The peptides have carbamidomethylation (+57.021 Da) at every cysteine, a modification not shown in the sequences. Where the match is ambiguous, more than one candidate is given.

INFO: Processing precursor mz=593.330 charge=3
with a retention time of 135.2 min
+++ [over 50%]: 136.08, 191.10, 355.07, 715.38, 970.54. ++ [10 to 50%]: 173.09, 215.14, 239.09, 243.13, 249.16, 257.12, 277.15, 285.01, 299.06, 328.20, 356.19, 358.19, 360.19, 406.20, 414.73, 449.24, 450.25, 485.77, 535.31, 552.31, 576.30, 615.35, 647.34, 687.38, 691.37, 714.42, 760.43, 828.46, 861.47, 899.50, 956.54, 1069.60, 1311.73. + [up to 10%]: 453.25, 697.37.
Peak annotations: 191.10 y2 +TA; 356.19 b5; 453.25 b6 +P; 552.31 b7 +V; 715.38 b8 +Y; 828.46 b9 +L; 899.50 b10 +A; 970.54 b11 +A; 1069.60 b12 +V; 1311.73 b14 +LE; 173.09 y2-18; 449.24 y4-18; 691.37 y6-18; 861.47 y8-18; 697.37 b8-18; 328.20 a5; 687.38 a8; 215.14 int. LT; 243.13 int. LE; 249.16 int. YL-28; 257.12 int. GAGA; 277.15 int. YL; 360.19 int. PVY; 406.20 int. LEY; 615.35 int. PVYLAA; 136.08 imm. Y
Top hit: VGAGAPVYLAAVLEYLTA [confident]
Modified residues: none
Elemental formula: C84H132N18O24
Share of listed intensity explained: 71%
Specificity: one end was not made by the enzyme

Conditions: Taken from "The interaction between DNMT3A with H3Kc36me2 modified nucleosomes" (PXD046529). Species: Homo sapiens. Recorded for this sample: material: recombinant DNMT3A1 (1-427) in complex with H3Kc36me2 nucleosomes; treatment: EDC/sulfo-NHS cross-linking; extract: gel bands above DNMT3A1 1-427, tryptic digest. The protease here was trypsin. Instrument for these spectra: Orbitrap Fusion Lumos.